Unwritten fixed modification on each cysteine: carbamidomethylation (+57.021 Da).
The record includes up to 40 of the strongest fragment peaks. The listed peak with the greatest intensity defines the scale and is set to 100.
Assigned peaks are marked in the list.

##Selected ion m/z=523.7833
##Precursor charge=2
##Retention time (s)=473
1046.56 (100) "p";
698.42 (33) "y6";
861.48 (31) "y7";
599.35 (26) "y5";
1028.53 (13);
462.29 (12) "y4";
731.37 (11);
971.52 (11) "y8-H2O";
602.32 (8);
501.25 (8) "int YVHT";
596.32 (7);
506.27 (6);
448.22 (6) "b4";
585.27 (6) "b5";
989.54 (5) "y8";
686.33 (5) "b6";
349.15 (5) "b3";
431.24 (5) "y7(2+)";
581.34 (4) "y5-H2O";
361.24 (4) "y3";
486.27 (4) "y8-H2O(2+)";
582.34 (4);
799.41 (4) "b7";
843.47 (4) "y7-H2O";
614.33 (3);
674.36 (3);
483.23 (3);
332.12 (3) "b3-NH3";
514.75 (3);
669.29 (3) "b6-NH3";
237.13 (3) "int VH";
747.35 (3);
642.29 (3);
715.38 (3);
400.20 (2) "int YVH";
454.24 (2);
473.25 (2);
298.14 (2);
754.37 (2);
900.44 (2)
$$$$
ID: GQYVHTITK
Estimated confidence: 99%
Modified residues: none
Calculated mass: 1045.5556 Da
Share of listed intensity explained: 78%
Bond coverage: 7 of 8
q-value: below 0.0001
Source protein: Phospholipid-transporting ATPase NEO1 (NEO1, P40527)
Taxon: Saccharomyces cerevisiae
Neutral mass: 1045.552 Da

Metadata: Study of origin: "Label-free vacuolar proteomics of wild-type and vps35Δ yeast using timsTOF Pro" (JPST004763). The sample was taken from Saccharomyces cerevisiae. Vacuoles were isolated from wild-type and vps35 deletion Saccharomyces cerevisiae grown to stationary phase and analysed by label-free proteomics. The aim was to identify retromer cargoes that accumulate in vacuoles when the retromer subunit Vps35 is missing. Recorded for this sample: strain: BY4741; material: isolated vacuoles; genotype: wild type; time: stationary phase. Proteins were cut into peptides with trypsin. For these measurements the instrument was timsTOF Pro.